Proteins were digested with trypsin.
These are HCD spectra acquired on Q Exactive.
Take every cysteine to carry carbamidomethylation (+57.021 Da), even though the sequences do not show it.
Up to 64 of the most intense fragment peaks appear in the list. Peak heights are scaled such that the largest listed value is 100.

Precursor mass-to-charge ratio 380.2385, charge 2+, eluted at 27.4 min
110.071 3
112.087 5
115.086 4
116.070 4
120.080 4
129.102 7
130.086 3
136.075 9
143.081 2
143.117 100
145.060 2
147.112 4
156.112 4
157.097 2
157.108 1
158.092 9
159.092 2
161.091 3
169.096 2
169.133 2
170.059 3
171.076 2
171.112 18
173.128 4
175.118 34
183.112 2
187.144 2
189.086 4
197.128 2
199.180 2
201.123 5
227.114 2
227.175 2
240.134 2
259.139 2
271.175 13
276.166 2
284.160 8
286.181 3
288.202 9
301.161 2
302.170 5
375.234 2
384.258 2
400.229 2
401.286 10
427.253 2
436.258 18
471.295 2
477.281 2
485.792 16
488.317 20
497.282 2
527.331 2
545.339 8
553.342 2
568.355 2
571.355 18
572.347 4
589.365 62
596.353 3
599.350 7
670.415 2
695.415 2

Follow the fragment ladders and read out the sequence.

Precursor: m/z 380.2385; charge: 2+; neutral mass: 758.462 Da.

From a start of water plus a proton (19.018), the y ions read from the C-terminal end:
y1 175.118: +156.100 = R
y2 288.202: +113.084 = L/I
y3 401.286: +113.084 = L/I
y4 488.317: +87.031 = S
y5 589.365: +101.048 = T
Gap from the last y ion to MH+: 170.10 = possibly A + V, or G + L/I (order not shown)

These steps get as far as (170.10 Da)TSLLR, leaving the gaps open. Any L could be I.

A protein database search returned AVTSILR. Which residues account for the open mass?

170.10 = AV (calculated 170.106)
Total: 758.465 Da calculated, 758.462 Da from the precursor.

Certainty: 99%
Labelled peaks:
- 112.087: imm. R-NH3
- 143.117: a2
- 157.108: y1-H2O
- 158.092: y1-NH3
- 161.091: internal TS-CO
- 171.076: internal TS-H2O
- 171.112: b2
- 173.128: internal VT-CO
- 175.118: y1
- 183.112: internal VT-H2O
- 189.086: internal TS
- 199.180: internal IL-CO
- 201.123: internal VT
- 227.175: internal IL
- 271.175: y2-NH3
- 284.160: internal TSI-H2O
- 286.181: y5-H2O++
- 288.202: y2
- 302.170: internal TSI
- 384.258: y3-NH3
- 401.286: y3
- 471.295: y4-NH3
- 488.317: y4
- 571.355: y5-H2O
- 589.365: y5